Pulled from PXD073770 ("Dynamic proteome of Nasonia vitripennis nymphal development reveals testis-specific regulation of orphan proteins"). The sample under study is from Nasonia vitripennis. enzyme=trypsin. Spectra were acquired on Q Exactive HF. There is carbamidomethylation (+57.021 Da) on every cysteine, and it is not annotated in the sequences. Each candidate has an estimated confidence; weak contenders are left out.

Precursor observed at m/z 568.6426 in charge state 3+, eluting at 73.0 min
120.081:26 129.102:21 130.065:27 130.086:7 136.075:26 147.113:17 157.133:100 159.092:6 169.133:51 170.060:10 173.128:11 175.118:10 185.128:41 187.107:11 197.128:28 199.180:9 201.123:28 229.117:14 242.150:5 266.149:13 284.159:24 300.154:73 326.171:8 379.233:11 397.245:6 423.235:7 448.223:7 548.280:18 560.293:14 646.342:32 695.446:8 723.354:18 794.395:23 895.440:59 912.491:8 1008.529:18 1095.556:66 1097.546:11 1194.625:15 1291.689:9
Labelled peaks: 175.118 = y1 +R | 423.235 = y3 +TF | 560.293 = y4 +H | 723.354 = y5 +Y | 794.395 = y6 +A | 895.440 = y7 +T | 448.223 = y7++ | 1008.529 = y8 +I | 1095.556 = y9 +S | 548.280 = y9++ | 1194.625 = y10 +V | 646.342 = y11++ +P | 185.128 = b2 +AI | 300.154 = b3 +D | 157.133 = a2 | 169.133 = internal PV-CO | 173.128 = internal SI-CO | 187.107 = internal VS | 197.128 = internal PV | 201.123 = internal SI | 229.117 = internal ID | 266.149 = internal PVS-H2O | 284.159 = internal PVS | 326.171 = internal DLP | 397.245 = internal LPVS | 120.081 = Imm-F | 136.075 = Imm-Y
Ranked matches:
  AIDLPVSITAYHTFR	firm, 99%
Chemical formula: C79H122N20O22; Calculated mass: 1702.9043 Da; Intensity explained: 83%; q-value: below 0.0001; Measured neutral mass: 1702.906 Da